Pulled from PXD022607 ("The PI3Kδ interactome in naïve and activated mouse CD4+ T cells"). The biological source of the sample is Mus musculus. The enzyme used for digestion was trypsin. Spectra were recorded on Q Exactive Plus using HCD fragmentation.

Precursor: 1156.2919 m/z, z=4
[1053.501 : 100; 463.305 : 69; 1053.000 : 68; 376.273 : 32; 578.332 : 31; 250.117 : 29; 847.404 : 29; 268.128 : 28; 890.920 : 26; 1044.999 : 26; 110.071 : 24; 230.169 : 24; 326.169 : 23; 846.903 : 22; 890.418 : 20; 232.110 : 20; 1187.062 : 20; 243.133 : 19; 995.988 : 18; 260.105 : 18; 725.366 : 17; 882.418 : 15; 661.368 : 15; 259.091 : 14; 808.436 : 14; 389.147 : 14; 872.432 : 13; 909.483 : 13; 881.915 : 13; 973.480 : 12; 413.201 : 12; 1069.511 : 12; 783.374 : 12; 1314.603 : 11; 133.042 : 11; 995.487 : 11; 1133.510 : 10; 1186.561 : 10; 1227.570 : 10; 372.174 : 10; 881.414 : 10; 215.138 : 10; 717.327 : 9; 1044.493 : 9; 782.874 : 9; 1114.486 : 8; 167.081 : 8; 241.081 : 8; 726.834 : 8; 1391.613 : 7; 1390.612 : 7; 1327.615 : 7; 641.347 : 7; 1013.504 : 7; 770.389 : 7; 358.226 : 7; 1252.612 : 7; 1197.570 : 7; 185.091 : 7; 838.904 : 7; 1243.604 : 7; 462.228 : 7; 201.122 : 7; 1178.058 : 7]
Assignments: 110.071 H immonium | 133.042 C(cam) immonium | 167.081 int SP-18 | 185.091 int SP | 201.122 int LS | 215.138 int TL | 230.169 whole tag | 232.110 int VC(cam)-28 | 241.081 int EE-18 | 243.133 int LE | 259.091 int EE | 260.105 int VC(cam) | 326.169 int PLD | 358.226 b1 | 372.174 int LEE | 376.273 y1 | 389.147 int EVC(cam) | 413.201 int SPLD | 463.305 y2 | 578.332 y3 | 641.347 int PSTLLE | 661.368 y4-64 | 717.327 b10-18^2 | 725.366 y4 | 782.874 b11^2 | 783.374 b11^2 13C | 808.436 y5-64 | 846.903 b12^2 | 847.404 b12^2 13C | 872.432 y5 | 881.414 b13-18^2 | 881.915 b13-18^2 13C | 882.418 b13-18^2 13C2 | 890.418 b13^2 | 890.920 b13^2 13C | 909.483 y6-64 | 973.480 y6 | 995.487 b15^2 | 995.988 b15^2 13C | 1044.493 b16-17^2 | 1053.000 b16^2 | 1053.501 b16^2 13C | 1069.511 y7-64 | 1114.486 b7 | 1133.510 y7 | 1186.561 b19-18^2 | 1187.062 b19-17^2 | 1197.570 y8-64 | 1227.570 b8 | 1243.604 b20-17^2 | 1314.603 b9 | 1390.612 y9 | 1391.613 y9 13C
Best match: (tmt)-QETYM(diox)EALSHLQSPLDPSTLLEEVC(cam)VEQC(cam)TFM(ox)DSK(tmt) 50% / other 50%